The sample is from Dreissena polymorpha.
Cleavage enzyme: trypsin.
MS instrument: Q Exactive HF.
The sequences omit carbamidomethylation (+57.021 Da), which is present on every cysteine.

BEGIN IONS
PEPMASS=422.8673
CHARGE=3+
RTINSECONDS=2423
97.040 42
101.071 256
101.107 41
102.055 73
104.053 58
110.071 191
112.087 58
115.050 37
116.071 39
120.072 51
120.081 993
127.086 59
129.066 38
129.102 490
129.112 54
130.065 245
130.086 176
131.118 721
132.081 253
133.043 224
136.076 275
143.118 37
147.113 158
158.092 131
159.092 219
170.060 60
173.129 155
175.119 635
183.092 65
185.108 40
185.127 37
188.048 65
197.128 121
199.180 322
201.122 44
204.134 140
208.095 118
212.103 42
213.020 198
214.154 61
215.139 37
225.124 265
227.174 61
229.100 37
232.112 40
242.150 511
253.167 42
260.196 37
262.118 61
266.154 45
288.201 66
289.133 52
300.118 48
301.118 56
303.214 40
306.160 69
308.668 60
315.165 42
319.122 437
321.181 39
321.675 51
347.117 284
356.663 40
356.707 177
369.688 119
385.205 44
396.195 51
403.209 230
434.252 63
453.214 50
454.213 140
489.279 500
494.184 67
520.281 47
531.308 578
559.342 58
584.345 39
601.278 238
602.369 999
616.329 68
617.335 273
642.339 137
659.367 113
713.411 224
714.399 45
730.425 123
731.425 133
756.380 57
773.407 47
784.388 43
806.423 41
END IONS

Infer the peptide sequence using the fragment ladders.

The precursor sits at m/z 422.8673 with charge 3+, so the neutral mass is 1265.580 Da.

We read the y series from the C-terminus, starting from water plus a proton (19.018):
y1 147.113: +128.095 = K
y2 303.214: +156.101 = R
y3 434.252: +131.038 = M
y4 531.308: +97.056 = P
y5 659.367: +128.059 = Q
y6 773.407: +114.040 = N
Taking the last y ion from MH+ leaves 493.18 = a gap, left open

b ladder as read from the N-terminus, with a proton (1.007) as the base:
b2 347.117: +346.110 = a gap consistent with C(+57.02) + W
b3 494.184: +147.067 = F

These singly charged ions give only part of the sequence: [346.110 Da]FNQPMRK.

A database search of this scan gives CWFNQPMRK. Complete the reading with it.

346.110: C(cam)W, 346.110 by calculation
The peptide's calculated mass is 1265.580 Da.

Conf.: 99%
Marked peaks: 101.07 [immonium Q] | 101.11 [immonium K] | 104.05 [immonium M] | 112.09 [immonium R-NH3] | 120.08 [immonium F] | 129.10 [y1-H2O+] | 129.11 [immonium R] | 130.09 [y1-NH3+] | 133.04 [a1+] | 147.11 [y1+] | 159.09 [immonium W] | 266.15 [y4++] | 303.21 [y2+] | 319.12 [a2+] | 321.68 [y5-NH3++] | 347.12 [b2+] | 434.25 [y3+] | 494.18 [b3+] | 531.31 [y4+] | 642.34 [y5-NH3+] | 659.37 [y5+] | 756.38 [y6-NH3+] | 773.41 [y6+]